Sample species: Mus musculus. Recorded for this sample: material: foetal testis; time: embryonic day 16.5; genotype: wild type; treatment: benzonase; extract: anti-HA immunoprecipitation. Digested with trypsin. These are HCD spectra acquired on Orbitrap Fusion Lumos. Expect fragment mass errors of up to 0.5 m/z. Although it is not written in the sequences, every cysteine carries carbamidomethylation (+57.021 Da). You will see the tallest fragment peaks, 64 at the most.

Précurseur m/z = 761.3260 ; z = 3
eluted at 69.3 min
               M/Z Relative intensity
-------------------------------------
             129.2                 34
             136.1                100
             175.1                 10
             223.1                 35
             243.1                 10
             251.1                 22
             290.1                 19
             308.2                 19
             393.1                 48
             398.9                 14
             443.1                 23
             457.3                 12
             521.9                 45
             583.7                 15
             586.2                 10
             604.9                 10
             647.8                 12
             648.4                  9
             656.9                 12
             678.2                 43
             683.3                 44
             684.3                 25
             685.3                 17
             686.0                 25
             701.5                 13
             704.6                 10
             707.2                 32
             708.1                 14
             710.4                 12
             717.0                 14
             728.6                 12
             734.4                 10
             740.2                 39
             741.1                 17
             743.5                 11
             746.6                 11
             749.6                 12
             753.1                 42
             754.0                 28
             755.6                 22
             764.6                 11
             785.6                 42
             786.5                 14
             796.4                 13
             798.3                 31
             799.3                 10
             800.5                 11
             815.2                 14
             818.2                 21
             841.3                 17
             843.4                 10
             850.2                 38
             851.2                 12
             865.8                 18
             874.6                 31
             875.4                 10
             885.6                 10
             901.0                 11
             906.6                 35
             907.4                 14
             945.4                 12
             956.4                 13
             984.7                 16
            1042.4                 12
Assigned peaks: y1 175.1; y5 683.3; y6 798.3; y7 945.4; y8 1042.4; y8++ 521.9; y9++ 586.2; y11++ 717.0; y12++ 785.6; y14++ 906.6; y14+++ 604.9; y16+++ 678.2; y17+++ 707.2; b2 251.1; b3 308.2; b13++ 800.5; b15++ 901.0; b3-H2O 290.1; a2 223.1; y13++ or b7 850.2; parent-H2O+++ 755.6; immonium Y 136.1; y5 iso1 684.3; y6 iso1 799.3
Best match: YSGYLEHM[Oxidation]DKPFDSNCFR [near certain, 99%]
Bonds covered: 13 of 17
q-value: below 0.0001
From protein: Inactive peptidyl-prolyl cis-trans isomerase FKBP6 (Fkbp6, Q91XW8)
Location: 61-78
Organism: Mus musculus
Observed mass: 2280.956 Da